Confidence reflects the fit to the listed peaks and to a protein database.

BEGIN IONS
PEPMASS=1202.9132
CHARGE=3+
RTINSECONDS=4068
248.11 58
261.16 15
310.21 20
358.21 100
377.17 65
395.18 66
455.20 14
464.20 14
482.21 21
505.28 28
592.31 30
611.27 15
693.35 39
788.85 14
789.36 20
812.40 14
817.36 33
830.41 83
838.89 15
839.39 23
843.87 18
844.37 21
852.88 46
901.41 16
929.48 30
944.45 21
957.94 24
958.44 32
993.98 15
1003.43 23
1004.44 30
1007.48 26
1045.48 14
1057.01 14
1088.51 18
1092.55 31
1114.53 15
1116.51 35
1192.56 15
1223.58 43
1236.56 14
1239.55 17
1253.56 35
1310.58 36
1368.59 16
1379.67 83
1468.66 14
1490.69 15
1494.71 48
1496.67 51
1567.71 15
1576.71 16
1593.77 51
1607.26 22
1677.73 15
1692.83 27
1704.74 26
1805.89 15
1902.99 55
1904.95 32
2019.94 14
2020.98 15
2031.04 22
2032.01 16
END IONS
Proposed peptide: HAWSFSTGELHGHEGAPLVIGDVMYVHSSFPNK
Confidence: very strong, 99%
Next best: nothing close
Formula: C164H236N44O47S
Calculated monoisotopic mass: 3605.7150 Da
Precursor mass error: +0.8 ppm
Explained intensity: 56%
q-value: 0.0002
Neutral mass: 3605.718 Da
Order not fixed by the main ion series: H1-W3, F5-T7, G8-E9, H13-E14, G15-A16, I20-G21, D22-S28, N32-K33
Peak labels: y_2 (261.16) | internal PLV (310.21) | y_3 (358.21) | b_3-H2O (377.17) | b_3 (395.18) | b_4-H2O (464.20) | b_4 (482.21) | y_4 (505.28) | y_5 (592.31) | b_5-H2O (611.27) | b_14^2 (788.85) | b_14^2 M+1 (789.36) | b_7 (817.36) | b_16-H2O^2 (843.87) | b_16-H2O^2 M+1 (844.37) | b_16^2 (852.88) | b_17^2 (901.41) | b_18^2 (957.94) | b_18^2 M+1 (958.44) | b_9 (1003.43) | b_19^2 (1007.48) | a_10 (1088.51) | b_21^2 (1092.55) | b_10 (1116.51) | y_10-NH3 (1192.56) | b_11 (1253.56) | b_12 (1310.58) | b_14 (1576.71) | y_14 (1593.77) | y_15 (1692.83) | b_16 (1704.74) | y_16 (1805.89) | y_17 (1902.99) | y_19 (2031.04)

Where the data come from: The sample was taken from Hyphomicrobium sp. MC8b. Recorded for this sample: strain: MC8b; material: cells; medium: mineral minimal medium; time: exponential phase; genome: PRJEB40967. The digestion used trypsin. Spectrometer: Q Exactive HF.